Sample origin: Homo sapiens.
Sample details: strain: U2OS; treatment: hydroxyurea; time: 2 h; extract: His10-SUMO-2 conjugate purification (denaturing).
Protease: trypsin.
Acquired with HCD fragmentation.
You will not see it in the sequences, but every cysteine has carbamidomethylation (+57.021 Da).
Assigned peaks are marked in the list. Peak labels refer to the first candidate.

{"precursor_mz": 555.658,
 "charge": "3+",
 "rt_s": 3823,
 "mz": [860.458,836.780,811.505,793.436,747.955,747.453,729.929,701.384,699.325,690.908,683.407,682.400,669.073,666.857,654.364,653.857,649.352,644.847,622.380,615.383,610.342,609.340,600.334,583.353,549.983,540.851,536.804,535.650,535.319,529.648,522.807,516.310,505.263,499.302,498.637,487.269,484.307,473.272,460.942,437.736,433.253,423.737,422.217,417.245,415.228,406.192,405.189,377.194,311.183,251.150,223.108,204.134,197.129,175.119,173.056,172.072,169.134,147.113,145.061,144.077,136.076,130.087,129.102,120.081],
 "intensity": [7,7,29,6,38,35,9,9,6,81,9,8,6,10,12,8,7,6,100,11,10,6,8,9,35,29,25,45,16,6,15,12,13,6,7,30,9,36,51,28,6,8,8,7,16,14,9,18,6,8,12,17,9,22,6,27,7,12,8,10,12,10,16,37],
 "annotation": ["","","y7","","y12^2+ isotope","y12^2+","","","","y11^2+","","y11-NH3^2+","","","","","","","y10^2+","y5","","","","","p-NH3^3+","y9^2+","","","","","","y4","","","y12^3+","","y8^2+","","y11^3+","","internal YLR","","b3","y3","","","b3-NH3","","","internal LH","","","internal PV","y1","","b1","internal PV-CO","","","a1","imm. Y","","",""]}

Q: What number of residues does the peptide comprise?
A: Residues: 13.

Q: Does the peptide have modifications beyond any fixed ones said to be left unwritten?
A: Yes. Reportable: carbamylation on the N-terminus.

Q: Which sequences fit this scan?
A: (+43.01)-QLHYLRPVVVLER
Match confidence: 99%